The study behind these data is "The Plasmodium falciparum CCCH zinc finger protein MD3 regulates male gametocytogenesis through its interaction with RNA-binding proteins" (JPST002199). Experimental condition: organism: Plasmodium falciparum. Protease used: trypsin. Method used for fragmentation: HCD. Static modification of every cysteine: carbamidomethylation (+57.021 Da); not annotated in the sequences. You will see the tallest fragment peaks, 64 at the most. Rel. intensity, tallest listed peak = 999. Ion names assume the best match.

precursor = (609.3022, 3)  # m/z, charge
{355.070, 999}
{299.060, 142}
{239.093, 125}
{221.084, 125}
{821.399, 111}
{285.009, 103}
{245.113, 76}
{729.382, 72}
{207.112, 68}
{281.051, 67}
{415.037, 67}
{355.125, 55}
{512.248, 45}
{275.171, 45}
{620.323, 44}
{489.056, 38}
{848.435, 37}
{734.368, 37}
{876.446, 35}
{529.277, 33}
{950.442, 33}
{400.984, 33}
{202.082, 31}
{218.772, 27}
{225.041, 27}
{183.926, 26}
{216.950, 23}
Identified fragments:
b5-17: 512.25
b5: 529.28
y6: 620.32
b7: 729.38
y7: 734.37
y8: 821.40
b8: 876.45
y9: 950.44
Peptide matches:
1. KTNNAISFESNSGSLEK | 0.90
Formula: C76H124N22O30
Precursor error: -0.3 ppm
Cleavages seen: 6 of 16
Neutral mass: 1824.885 Da
Order not shown by the fragments: K1-A5, I6-S7, S12-K17